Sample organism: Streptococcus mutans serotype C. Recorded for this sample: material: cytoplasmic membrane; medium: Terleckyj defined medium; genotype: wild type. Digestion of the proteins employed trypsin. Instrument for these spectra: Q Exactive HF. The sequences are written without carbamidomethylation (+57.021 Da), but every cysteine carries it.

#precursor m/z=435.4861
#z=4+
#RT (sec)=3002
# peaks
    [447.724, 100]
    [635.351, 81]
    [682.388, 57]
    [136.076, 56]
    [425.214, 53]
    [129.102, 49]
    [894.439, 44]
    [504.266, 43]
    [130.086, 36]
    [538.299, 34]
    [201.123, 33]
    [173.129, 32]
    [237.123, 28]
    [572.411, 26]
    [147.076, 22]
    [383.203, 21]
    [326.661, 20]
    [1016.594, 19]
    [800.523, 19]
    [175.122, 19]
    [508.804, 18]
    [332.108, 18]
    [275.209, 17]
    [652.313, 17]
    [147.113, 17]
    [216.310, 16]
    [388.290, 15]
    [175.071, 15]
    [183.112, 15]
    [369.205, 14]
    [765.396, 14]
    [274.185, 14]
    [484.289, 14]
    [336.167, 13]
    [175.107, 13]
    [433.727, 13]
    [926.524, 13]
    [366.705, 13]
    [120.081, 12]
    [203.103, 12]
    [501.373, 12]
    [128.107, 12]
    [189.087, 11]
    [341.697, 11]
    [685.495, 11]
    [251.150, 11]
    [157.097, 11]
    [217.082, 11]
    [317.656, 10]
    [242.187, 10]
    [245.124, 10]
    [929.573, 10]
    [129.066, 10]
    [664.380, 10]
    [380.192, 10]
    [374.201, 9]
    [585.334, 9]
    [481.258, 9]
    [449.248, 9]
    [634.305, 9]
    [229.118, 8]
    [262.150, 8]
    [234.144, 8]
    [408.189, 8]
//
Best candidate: HRQETIELPPLYSR
ID confidence: high, 99%
Mods: none | Monoisotopic mass: 1737.9162 Da | Precursor mass error: -0.5 ppm | Intensity explained: 43% | Backbone bonds with an ion: 8 of 13 | Source protein: Dihydroxy-acid dehydratase (ilvD, Q8DRT7) | Taxon: Streptococcus mutans
Annotated peaks: 136.076 imm Y | 203.103 b3-17^2+ | 245.124 y2-17 | 262.150 y2 | 317.656 b5-18^2+ | 326.661 b5^2+ | 366.705 y6^2+ | 374.201 b6-18^2+ | 383.203 b6^2+ | 408.189 y3-17 | 425.214 y3 | 447.724 b7^2+ | 504.266 b8^2+ | 538.299 y4 | 634.305 b5-18 | 635.351 y5 | 652.313 b5 | 765.396 b6 | 894.439 b7